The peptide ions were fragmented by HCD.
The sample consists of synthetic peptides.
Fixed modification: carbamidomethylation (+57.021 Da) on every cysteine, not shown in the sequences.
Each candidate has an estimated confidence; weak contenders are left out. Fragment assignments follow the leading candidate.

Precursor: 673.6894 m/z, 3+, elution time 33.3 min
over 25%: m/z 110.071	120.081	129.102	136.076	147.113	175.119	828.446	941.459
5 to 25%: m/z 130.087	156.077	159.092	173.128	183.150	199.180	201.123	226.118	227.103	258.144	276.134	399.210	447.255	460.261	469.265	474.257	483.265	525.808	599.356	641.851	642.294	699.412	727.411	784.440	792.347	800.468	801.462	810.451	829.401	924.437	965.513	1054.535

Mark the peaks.
| m/z | ion |
|---|---|
| 175.119 | y1 +R |
| 399.210 | y3 +SH |
| 642.294 | y5 +NE |
| 941.459 | y7 +LW |
| 1054.535 | y8 +I |
| 599.356 | b5 |
| 727.411 | b6 +Q |
| 828.446 | b7 +T |
| 965.513 | b8 +H |
| 483.265 | b8(2+) |
| 924.437 | y7-NH3 |
| 810.451 | b7-H2O |
| 474.257 | b8-H2O(2+) |
| 699.412 | a6 |
| 800.468 | a7 |
| 173.128 | int. SL-CO |
| 201.123 | int. SL |
| 110.071 | Imm-H |
| 159.092 | Imm-W |

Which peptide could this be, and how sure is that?
* ERSLLQTHILWNESHR | 0.99